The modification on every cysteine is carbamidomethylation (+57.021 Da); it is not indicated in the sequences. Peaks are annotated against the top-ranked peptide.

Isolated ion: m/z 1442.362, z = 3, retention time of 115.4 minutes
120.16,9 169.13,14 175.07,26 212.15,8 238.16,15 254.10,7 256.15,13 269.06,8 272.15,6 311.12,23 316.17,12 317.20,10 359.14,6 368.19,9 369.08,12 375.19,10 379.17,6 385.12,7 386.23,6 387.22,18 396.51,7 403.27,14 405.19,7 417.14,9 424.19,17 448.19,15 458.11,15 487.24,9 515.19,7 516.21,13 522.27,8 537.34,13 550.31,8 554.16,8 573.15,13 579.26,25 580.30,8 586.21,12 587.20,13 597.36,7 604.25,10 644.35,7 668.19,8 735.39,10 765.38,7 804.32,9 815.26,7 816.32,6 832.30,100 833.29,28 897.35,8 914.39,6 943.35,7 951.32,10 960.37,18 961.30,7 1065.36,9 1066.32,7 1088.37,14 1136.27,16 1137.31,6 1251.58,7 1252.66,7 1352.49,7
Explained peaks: 120.16 imm(F), 175.07 y1, 269.06 b3-H2O, 272.15 y2-H2O, 368.19 b4-H2O or y7²⁺, 369.08 b4-NH3, 448.19 y4, 515.19 b5-H2O, 516.21 b5-NH3, 579.26 y5, 580.30 y5 M+1, 586.21 b6-H2O, 587.20 b6-NH3, 604.25 b6, 735.39 y7, 832.30 y8, 833.29 y8 M+1, 897.35 b9-NH3, 914.39 b9, 943.35 y9-NH3, 960.37 y9, 961.30 y9 M+1, 1088.37 y10, 1251.58 y11, 1252.66 y11 M+1, 1352.49 y12
Ranking:
1. QASVFAPNVLILDQNMTPSAFFPSSYFTYQQPGVMSADR (0.90)
Molecular formula: C196H290N48O59S2; Calculated monoisotopic mass: 4324.0609 Da; Intensity explained: 50%; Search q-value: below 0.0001; Neutral mass: 4324.064 Da

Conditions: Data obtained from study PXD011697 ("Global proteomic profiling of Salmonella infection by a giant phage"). Sample: Salmonella phage SPN3US. Recorded for this sample: material: cells; medium: M9CA medium with glucose. The enzyme used for digestion was trypsin. Instrument | Orbitrap Fusion Lumos. Fragments were measured at unit resolution, so match them within 0.5 m/z.